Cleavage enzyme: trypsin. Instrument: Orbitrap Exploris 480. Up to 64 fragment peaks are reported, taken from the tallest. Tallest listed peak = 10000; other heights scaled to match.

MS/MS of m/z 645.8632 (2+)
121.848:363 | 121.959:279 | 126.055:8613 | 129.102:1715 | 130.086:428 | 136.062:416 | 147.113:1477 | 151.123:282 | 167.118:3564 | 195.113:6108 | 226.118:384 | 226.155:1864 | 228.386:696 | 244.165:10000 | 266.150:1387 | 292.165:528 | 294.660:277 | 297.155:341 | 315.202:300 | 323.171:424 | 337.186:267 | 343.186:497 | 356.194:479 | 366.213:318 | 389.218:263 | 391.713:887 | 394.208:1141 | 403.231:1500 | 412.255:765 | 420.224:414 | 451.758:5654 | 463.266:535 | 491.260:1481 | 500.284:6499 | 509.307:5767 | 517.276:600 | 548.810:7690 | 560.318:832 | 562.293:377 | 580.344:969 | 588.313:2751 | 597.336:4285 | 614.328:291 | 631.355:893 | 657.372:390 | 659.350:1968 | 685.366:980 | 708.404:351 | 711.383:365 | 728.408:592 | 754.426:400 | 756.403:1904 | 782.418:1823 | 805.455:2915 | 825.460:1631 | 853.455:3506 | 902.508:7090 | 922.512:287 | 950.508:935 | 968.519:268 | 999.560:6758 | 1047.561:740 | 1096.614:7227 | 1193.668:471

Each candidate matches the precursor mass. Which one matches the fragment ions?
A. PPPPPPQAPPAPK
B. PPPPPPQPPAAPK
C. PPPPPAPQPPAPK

The answer is A.

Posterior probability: 99%
Fragment matches: {"147.113": "y1 +K", "244.165": "y2 +P", "315.202": "y3 +A", "412.255": "y4 +P", "509.307": "y5 +P", "580.344": "y6 +A", "708.404": "y7 +Q", "805.455": "y8 +P", "403.231": "y8++", "902.508": "y9 +P", "451.758": "y9++", "999.560": "y10 +P", "500.284": "y10++", "1096.614": "y11 +P", "548.810": "y11++", "1193.668": "y12 +P", "597.336": "y12++", "195.113": "b2 +PP", "292.165": "b3 +P", "389.218": "b4 +P", "711.383": "b7 +PPQ", "782.418": "b8 +A", "1047.561": "b11 +PPA", "129.102": "y1-H2O", "130.086": "y1-NH3", "226.155": "y2-H2O", "167.118": "a2", "754.426": "a8", "226.118": "int(PQ)", "266.150": "int(APP)", "297.155": "int(PQA)", "323.171": "int(PPQ)", "337.186": "int(APPA)", "394.208": "int(PPQA)", "420.224": "int(PPPQ)", "491.260": "int(PPPQA)", "517.276": "int(PPPPQ)", "562.293": "int(PQAPPA)", "588.313": "int(PPPPQA)", "614.328": "int(PPPPPQ)"}